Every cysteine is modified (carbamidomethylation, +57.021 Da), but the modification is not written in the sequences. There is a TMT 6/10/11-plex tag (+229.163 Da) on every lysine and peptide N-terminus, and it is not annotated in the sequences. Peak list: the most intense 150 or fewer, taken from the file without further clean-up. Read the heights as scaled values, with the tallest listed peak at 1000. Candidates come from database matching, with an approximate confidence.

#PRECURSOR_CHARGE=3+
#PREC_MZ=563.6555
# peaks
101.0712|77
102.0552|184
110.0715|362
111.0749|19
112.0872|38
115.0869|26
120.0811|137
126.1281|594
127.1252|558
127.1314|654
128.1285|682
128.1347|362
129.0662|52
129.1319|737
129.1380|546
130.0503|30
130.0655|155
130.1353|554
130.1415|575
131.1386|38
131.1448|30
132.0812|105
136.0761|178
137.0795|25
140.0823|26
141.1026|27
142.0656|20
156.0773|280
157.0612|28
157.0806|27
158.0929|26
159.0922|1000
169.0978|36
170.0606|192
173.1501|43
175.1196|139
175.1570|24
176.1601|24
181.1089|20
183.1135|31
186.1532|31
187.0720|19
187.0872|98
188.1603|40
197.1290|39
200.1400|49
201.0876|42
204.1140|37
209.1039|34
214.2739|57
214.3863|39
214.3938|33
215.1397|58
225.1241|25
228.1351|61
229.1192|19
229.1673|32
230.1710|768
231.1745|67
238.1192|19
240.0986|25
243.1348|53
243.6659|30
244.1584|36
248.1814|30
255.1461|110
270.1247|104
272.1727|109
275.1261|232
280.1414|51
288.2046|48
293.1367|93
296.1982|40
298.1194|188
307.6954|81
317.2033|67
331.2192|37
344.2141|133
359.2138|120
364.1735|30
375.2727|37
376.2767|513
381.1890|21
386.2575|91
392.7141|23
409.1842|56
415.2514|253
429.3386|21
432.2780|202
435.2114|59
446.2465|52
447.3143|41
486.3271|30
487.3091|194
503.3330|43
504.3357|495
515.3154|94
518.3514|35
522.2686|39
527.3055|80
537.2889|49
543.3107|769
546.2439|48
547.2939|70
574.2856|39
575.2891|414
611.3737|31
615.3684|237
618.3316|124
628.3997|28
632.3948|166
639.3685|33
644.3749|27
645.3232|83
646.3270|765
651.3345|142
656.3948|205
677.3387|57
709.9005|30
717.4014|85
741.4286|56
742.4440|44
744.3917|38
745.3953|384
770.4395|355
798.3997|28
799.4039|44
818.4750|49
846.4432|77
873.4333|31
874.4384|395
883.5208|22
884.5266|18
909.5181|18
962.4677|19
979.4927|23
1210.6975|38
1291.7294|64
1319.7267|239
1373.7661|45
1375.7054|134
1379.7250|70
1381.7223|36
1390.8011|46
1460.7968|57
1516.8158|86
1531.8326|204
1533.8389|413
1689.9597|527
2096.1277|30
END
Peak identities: cleaved tag at 230.1710 | reporter ion at 129.1319 | reporter ion at 128.1285 | reporter ion at 127.1314 | reporter ion at 126.1281 | reporter ion at 130.1415 | reporter ion at 127.1252 | reporter ion at 130.1353 | reporter ion at 129.1380 | reporter ion at 128.1347 | imm Y at 136.0761 | b4 at 651.3345 | y1 at 175.1196 | imm F at 120.0811 | y2-NH3 at 255.1461 | y2 at 272.1727 | cleaved tag M+1 at 231.1745 | b1 at 317.2033 | b3 at 537.2889 | reporter ion at 131.1386 | imm R-NH3 at 112.0872 | reporter ion at 131.1448 | b5 at 798.3997 | y1-NH3 at 158.0929 | imm Y M+1 at 137.0795
Candidate peptides: {"SYGNFYKVPR": 0.90}
Modified residues: only the fixed ones
Calculated monoisotopic mass: 1687.9452 Da
Intensity explained: 34%
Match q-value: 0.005
Protein match: 3'-5' exoribonuclease 1 (ERI1, Q8IV48)
Protein positions: 263-272
Order not shown by the fragments: Y2-G3, Y6-V8

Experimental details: Derived from Homo sapiens. Sample details: strain: iPSC line with NKX2-1 GFP and SFTPC tdTomato reporters; material: iPSC-derived alveolar epithelial type 2 cells; genotype: doxycycline-inducible KRAS G12D in AAVS1; extract: whole proteome; tmt mix: doxycycline vs vehicle. Protease: trypsin. Spectrometer: Q Exactive HF-X. Note that fragments of known charge are reported as if singly charged.